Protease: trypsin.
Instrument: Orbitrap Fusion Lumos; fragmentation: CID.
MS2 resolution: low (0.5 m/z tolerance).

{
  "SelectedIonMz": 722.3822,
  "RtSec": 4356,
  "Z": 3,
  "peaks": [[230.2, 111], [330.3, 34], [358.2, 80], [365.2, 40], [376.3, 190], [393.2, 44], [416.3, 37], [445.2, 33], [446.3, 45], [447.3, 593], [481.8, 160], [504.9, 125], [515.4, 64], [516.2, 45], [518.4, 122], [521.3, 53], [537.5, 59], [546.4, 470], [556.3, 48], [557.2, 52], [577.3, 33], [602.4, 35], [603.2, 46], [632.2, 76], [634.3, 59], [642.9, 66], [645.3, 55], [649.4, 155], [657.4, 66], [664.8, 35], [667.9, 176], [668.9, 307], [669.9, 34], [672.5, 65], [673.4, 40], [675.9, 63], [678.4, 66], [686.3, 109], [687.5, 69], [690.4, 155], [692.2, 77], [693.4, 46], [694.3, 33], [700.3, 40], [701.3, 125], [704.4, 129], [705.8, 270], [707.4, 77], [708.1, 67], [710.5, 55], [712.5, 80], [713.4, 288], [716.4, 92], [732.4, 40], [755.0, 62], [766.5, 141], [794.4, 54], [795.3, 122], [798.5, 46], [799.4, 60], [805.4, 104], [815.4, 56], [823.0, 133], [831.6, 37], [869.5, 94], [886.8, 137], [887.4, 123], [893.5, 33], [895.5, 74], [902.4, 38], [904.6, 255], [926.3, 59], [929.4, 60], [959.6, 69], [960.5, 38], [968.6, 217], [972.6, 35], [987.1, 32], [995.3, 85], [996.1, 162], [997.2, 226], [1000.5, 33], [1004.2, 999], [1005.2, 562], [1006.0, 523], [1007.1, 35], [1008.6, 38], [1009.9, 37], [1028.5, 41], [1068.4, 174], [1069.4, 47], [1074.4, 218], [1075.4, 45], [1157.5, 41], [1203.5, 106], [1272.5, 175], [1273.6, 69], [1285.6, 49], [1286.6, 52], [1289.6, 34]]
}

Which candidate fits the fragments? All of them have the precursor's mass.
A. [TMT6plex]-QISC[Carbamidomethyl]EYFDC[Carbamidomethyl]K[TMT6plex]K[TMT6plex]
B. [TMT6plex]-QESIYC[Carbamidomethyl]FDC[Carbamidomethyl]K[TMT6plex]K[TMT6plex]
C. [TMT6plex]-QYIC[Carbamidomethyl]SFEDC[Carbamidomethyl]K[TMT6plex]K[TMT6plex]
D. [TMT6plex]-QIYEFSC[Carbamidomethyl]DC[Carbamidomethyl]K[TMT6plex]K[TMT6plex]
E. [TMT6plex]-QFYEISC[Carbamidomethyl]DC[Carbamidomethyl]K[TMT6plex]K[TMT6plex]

[TMT6plex]-QYIC[Carbamidomethyl]SFEDC[Carbamidomethyl]K[TMT6plex]K[TMT6plex], candidate C. In terms of matched b and y ions, the counts are 10 for A, 11 for B, 18 for C, 13 for D and 12 for E.

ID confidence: 0.99
Peak labels: 330.3 a1; 358.2 b1; 376.3 y1; 447.3 y3²⁺; 504.9 y4²⁺; 521.3 b2; 642.9 y6²⁺; 686.3 y7²⁺; 766.5 y8²⁺ or a4; 794.4 b4; 823.0 y9²⁺; 893.5 y3; 904.6 y10²⁺; 1008.6 y4; 1028.5 b6; 1157.5 b7; 1272.5 b8; 1273.6 b8 isotope